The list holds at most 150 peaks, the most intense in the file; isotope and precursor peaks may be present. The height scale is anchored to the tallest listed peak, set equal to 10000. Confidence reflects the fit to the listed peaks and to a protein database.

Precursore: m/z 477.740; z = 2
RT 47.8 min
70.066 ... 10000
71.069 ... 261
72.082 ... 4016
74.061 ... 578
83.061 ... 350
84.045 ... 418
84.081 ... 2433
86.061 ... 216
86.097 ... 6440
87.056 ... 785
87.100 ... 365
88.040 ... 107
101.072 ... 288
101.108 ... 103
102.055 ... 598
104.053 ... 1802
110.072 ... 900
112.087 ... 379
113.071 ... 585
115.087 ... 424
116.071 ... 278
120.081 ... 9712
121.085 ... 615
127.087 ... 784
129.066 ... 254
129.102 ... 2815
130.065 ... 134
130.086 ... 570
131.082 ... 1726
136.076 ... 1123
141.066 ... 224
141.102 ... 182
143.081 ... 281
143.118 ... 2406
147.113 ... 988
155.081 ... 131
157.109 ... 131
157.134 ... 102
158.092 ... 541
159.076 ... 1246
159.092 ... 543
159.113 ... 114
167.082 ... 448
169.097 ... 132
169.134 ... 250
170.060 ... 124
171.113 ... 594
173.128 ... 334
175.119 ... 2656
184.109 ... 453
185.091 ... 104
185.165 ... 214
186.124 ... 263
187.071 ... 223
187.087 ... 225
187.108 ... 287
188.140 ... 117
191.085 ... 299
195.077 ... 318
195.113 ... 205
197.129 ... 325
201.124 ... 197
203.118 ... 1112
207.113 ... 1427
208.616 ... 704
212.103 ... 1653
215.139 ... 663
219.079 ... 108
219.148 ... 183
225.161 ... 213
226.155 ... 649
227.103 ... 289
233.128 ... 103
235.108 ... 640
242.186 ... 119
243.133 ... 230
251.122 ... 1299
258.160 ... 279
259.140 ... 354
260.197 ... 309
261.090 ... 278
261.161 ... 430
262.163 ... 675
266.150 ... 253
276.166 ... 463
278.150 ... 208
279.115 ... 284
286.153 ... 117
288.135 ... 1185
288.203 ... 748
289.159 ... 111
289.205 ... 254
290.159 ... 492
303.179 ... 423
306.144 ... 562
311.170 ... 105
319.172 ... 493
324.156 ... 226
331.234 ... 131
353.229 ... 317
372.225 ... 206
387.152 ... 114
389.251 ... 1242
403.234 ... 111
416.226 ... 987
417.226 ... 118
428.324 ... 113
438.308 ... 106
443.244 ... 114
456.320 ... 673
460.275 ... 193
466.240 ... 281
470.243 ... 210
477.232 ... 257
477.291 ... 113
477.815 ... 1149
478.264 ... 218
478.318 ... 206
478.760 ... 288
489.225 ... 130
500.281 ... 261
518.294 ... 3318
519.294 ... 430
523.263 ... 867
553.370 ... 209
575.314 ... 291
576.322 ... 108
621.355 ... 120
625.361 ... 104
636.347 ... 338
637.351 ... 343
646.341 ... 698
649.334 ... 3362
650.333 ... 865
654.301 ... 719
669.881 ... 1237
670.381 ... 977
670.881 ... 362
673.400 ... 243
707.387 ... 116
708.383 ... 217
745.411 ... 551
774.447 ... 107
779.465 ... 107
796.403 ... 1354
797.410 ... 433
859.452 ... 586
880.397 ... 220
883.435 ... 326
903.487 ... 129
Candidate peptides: {"ASFMELTR": "99%"}
Modified residues: none | Chemical formula: C41H67N11O13S | Explained intensity: 39% | Backbone bonds with an ion: 7 of 7 | Protein: Uncharacterized protein (MXAN_3701, Q1D636) | Protein's organism: Myxococcus xanthus
Fragment matches: 74.06: Imm-T | 84.05: Imm-E-H2O | 86.10: Imm-L/I | 87.10: Imm-L/I 13C | 102.06: Imm-E | 104.05: Imm-M | 112.09: Imm-R-NH3 | 120.08: Imm-F | 121.09: Imm-F 13C | 131.08: a2 | 141.07: b2-H2O | 157.11: y1-H2O | 158.09: y1-NH3 | 159.08: b2 | 175.12: y1 | 259.14: y2-NH3 | 276.17: y2 | 278.15: a3 | 288.14: b3-H2O | 306.14: b3 | 372.23: y3-NH3 | 389.25: y3 | 500.28: y4-H2O | 518.29: y4 | 519.29: y4 13C | 649.33: y5 | 650.33: y5 13C | 796.40: y6 | 797.41: y6 13C | 883.44: y7
Likely also present: KLTIPPEMGYGAR (3+, m/z 478.26): 242.19: b2 | 303.18: y3 | 456.32: b4 | 466.24: y4 | 523.26: y5 | 553.37: b5 | 654.30: y6 | 779.47: b7 | 880.40: y8

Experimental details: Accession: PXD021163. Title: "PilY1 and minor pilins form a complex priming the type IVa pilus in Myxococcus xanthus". Material from Myxococcus xanthus DK 1622 was analysed. Proteolysis was carried out with trypsin. Data were collected on Q Exactive.